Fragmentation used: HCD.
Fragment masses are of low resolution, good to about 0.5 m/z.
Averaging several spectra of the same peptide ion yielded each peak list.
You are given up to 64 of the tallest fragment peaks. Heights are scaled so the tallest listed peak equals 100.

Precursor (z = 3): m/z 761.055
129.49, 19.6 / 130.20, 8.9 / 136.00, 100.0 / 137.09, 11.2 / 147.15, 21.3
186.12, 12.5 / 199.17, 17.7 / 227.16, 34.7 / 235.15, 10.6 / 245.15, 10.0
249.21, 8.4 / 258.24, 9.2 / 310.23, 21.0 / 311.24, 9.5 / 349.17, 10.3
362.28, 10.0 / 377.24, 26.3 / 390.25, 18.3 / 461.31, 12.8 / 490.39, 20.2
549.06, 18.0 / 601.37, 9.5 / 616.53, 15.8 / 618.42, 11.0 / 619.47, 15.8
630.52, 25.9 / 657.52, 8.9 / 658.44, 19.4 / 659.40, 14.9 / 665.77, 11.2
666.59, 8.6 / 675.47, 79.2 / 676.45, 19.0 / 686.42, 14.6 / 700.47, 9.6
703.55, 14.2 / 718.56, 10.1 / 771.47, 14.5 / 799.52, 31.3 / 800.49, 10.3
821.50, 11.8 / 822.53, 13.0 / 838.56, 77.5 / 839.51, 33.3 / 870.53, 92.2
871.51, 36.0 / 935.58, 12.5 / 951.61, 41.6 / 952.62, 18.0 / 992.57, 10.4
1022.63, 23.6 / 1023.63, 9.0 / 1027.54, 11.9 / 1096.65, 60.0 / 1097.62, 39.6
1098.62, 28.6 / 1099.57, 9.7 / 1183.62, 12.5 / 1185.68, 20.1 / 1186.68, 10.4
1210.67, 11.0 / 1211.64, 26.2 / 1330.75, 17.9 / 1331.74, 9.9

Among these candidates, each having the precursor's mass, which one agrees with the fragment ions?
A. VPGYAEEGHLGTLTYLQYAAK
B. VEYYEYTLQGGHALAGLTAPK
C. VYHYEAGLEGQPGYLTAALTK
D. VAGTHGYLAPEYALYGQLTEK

D; VAGTHGYLAPEYALYGQLTEK. Looking at matched b and y ions, we get 2 for A, 3 for B, 2 for C and 19 for D.

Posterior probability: 99%
Ions assigned:
147.15 y1
377.24 y3
490.39 y4
618.42 y5
675.47 y6
838.56 y7
951.61 y8
1022.63 y9
1185.68 y10
1027.54 y18 2+
686.42 b7
799.52 b8
870.53 b9
1096.65 b11
549.06 b11 2+
630.52 b12 2+
1330.75 b13
665.77 b13 2+
130.20 y1-NH3
258.24 y2-H2O
601.37 y5-NH3
821.50 y7-NH3
771.47 a8
136.00 immonium Y
676.45 y6 iso1
800.49 b8 iso1
839.51 y7 iso1
871.51 b9 iso1
952.62 y8 iso1
1023.63 y9 iso1
1097.62 b11 iso1
1186.68 y10 iso1
1331.74 b13 iso1